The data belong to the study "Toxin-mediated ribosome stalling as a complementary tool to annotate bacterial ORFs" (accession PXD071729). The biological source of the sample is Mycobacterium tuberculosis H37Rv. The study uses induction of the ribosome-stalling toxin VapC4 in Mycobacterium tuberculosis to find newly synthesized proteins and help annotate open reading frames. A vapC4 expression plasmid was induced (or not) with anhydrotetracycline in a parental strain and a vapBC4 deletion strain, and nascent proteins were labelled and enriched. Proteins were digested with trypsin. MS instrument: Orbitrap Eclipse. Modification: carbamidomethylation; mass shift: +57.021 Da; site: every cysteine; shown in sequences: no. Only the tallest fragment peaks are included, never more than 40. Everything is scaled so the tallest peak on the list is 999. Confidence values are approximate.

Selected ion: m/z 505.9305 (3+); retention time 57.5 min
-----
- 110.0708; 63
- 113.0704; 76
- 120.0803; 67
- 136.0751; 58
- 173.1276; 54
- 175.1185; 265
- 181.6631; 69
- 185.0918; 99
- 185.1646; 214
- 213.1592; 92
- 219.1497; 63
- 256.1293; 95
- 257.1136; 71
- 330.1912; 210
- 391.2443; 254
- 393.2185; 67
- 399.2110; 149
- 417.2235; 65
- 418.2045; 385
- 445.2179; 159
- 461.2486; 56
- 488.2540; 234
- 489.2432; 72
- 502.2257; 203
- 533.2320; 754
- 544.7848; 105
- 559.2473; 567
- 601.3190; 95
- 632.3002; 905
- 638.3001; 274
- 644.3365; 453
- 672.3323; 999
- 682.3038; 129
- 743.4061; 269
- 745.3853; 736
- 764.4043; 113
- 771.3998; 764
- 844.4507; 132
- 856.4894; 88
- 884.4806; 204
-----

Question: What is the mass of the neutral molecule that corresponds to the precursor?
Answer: 1514.770 Da, i.e. (m/z − 1.00728) × 3.

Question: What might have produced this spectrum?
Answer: RTEDGIVLVDQDR
Confidence in the match: 99%

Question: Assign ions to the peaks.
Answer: 175.1185 -> y1 +R; 418.2045 -> y3 +QD; 533.2320 -> y4 +D; 632.3002 -> y5 +V; 745.3853 -> y6 +L; 844.4507 -> y7 +V; 502.2257 -> b4; 559.2473 -> b5 +G; 672.3323 -> b6 +I; 771.3998 -> b7 +V; 884.4806 -> b8 +L; 644.3365 -> a6; 743.4061 -> a7; 856.4894 -> a8; 185.1646 -> IV-CO internal; 213.1592 -> IV internal

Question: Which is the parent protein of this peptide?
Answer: Probable respiratory nitrate reductase (Beta chain) NarH (narH, O06560), residues 205 to 217.